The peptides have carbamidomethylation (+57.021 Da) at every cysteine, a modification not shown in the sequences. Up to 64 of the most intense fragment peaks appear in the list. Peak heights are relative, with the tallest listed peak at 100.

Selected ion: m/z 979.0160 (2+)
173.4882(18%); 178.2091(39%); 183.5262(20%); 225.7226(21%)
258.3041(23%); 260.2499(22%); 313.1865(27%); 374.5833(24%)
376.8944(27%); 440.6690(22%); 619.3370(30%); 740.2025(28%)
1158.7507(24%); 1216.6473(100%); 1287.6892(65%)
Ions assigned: {"619.3370": "y5", "1216.6473": "y12", "1287.6892": "y13", "313.1865": "internal AGLA"}
Possible peptides:
- ADLEAGLAGADAAVITLTER - 0.60
Neutral mass: 1956.017 Da

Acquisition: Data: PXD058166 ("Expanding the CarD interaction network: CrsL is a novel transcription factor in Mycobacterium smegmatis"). Sample origin: Mycolicibacterium smegmatis. The sample: material: cells; genotype: ApeB-FLAG; treatment: anhydrotetracycline induction; dose: 10 ng/mL anhydrotetracycline; time: stationary phase (24 h); medium: Middlebrook 7H9 with 0.2% glycerol and 0.05% Tween 80; extract: anti-FLAG immunoprecipitation eluate. Digestion: trypsin. How were the spectra acquired? On Orbitrap Fusion Lumos, using HCD.